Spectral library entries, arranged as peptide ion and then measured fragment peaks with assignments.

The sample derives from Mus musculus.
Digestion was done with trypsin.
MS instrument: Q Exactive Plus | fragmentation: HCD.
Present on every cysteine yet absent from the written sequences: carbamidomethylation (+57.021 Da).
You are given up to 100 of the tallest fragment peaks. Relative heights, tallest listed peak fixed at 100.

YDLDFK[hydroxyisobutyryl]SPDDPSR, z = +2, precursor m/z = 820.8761
110.07 ... 1,
120.08 ... 5 imm. F,
129.10 ... 1,
136.08 ... 30 imm. Y,
149.80 ... 3,
149.82 ... 5,
152.11 ... 9,
155.12 ... 2,
157.13 ... 1,
158.09 ... 1 y1-17,
159.09 ... 1,
170.12 ... 23,
175.12 ... 12 y1,
181.10 ... 2,
183.11 ... 4,
185.09 ... 1 internal SP,
187.14 ... 14,
200.14 ... 2,
201.12 ... 11 internal DL-28,
202.12 ... 1,
229.12 ... 5 internal DL,
233.09 ... 6,
235.11 ... 4 internal DF-28,
245.12 ... 2 y2-17,
251.10 ... 1 a2,
262.07 ... 3,
262.15 ... 1 y2,
263.10 ... 3 internal DF,
273.19 ... 1,
274.18 ... 1 internal K[hydroxyisobutyryl]S-28,
279.10 ... 21 b2,
280.13 ... 1,
283.14 ... 1,
284.16 ... 2 internal K[hydroxyisobutyryl]S-18,
299.18 ... 1,
302.17 ... 2 internal K[hydroxyisobutyryl]S,
311.18 ... 2,
328.12 ... 2 internal PDD,
328.22 ... 1,
329.18 ... 2,
331.17 ... 2,
341.19 ... 5 y3-18,
342.18 ... 6 y3-17,
344.15 ... 17 internal DLD,
344.19 ... 1,
346.18 ... 3,
350.21 ... 1,
359.20 ... 100 y3,
359.26 ... 2,
362.21 ... 3 internal FK[hydroxyisobutyryl],
364.19 ... 6 a3,
381.15 ... 2,
392.18 ... 2 b3,
400.22 ... 1,
415.15 ... 1 internal SPDD,
424.26 ... 1,
449.24 ... 2 internal FK[hydroxyisobutyryl]S,
456.22 ... 1 y4-18,
457.21 ... 1 y4-17,
461.20 ... 3,
462.19 ... 2,
463.22 ... 3,
474.23 ... 15 y4,
477.24 ... 6 internal DFK[hydroxyisobutyryl],
489.20 ... 3 b4-18,
491.22 ... 3 internal DLDF,
493.24 ... 1,
494.24 ... 1 y8(2+),
502.01 ... 1,
507.21 ... 6 b4,
564.27 ... 2 internal DFK[hydroxyisobutyryl]S,
589.26 ... 2 y5,
609.26 ... 3,
626.28 ... 5,
659.34 ... 1,
669.29 ... 3 y6-17,
686.31 ... 32 y6,
754.36 ... 1,
755.34 ... 2 y7-18,
756.32 ... 3 y7-17,
773.18 ... 1,
773.34 ... 47 y7,
804.45 ... 1,
969.47 ... 2 y8-18,
974.56 ... 1,
987.48 ... 23 y8,
1012.45 ... 2,
1089.57 ... 2,
1116.54 ... 2 y9-18,
1117.51 ... 1 y9-17,
1134.54 ... 16 y9,
1231.57 ... 2 y10-18,
1249.57 ... 20 y10,
1264.53 ... 1 b10-18,
1287.68 ... 2,
1362.65 ... 2 y11,
1363.67 ... 1,
1414.76 ... 1,
1477.69 ... 2 y12,
1478.66 ... 2
Confidence: fairly confident

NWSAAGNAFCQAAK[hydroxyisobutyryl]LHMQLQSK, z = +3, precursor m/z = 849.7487
101.07 ... 4 imm. Q,
110.07 ... 5 imm. H,
120.08 ... 8 imm. F,
129.10 ... 8 y1-18,
130.07 ... 34,
131.08 ... 5 internal SA-28,
132.08 ... 4,
133.04 ... 8 imm. C(cam),
142.06 ... 16,
159.08 ... 9 internal SA,
159.09 ... 40 imm. W,
169.08 ... 11,
170.12 ... 28,
172.07 ... 9 internal GN,
173.47 ... 5,
175.12 ... 9,
187.09 ... 7,
187.14 ... 7,
198.09 ... 6,
230.11 ... 5 internal SAA,
234.14 ... 18 y2,
239.08 ... 10,
243.11 ... 20 internal AGN,
256.11 ... 29,
267.08 ... 6,
273.14 ... 100 a2,
273.17 ... 4,
283.12 ... 8 b2-18,
284.10 ... 31 b2-17,
284.16 ... 6,
289.10 ... 9 internal CQ,
301.13 ... 52 b2,
304.16 ... 7,
308.11 ... 5 internal FC,
314.15 ... 9 internal AAGN,
327.15 ... 6,
340.16 ... 5,
344.19 ... 9 y3-18,
345.17 ... 10 y3-17,
360.13 ... 5 internal CQA,
362.20 ... 9 y3,
370.15 ... 19 b3-18,
379.15 ... 4,
384.15 ... 6,
388.16 ... 9 b3,
397.21 ... 5,
416.20 ... 7 internal WSAA,
424.17 ... 5,
431.22 ... 10,
433.21 ... 8,
441.19 ... 8 b4-18,
454.21 ... 4,
455.20 ... 6,
472.22 ... 7,
475.29 ... 14 y4,
510.25 ... 7 internal LHMQ,
513.21 ... 4 b5-17,
530.24 ... 5 b5,
544.26 ... 5,
586.33 ... 5 y5-17,
603.35 ... 12 y5,
633.33 ... 9,
638.31 ... 4,
726.39 ... 4 y12-17(2+),
734.39 ... 19 y6,
748.35 ... 7,
803.33 ... 4,
814.91 ... 6 y13(2+),
815.43 ... 11,
871.45 ... 39 y7,
877.40 ... 12,
888.47 ... 5,
888.96 ... 10,
908.51 ... 4,
924.47 ... 4,
966.53 ... 4 y8-18,
984.53 ... 21 y8,
1009.52 ... 8 y17(2+),
1024.46 ... 17,
1026.49 ... 5,
1045.52 ... 5,
1107.61 ... 5,
1124.05 ... 4 y20(2+),
1125.07 ... 5,
1155.50 ... 20,
1198.68 ... 14 y9,
1200.66 ... 4,
1252.67 ... 4 y10-17,
1269.71 ... 22 y10,
1270.69 ... 15,
1284.55 ... 18,
1323.74 ... 4,
1340.74 ... 15 y11,
1341.72 ... 12,
1451.79 ... 6 y12-17,
1468.80 ... 8 y12,
1611.85 ... 4,
1628.84 ... 10 y13,
1629.82 ... 7,
1934.96 ... 5
Confidence: fairly confident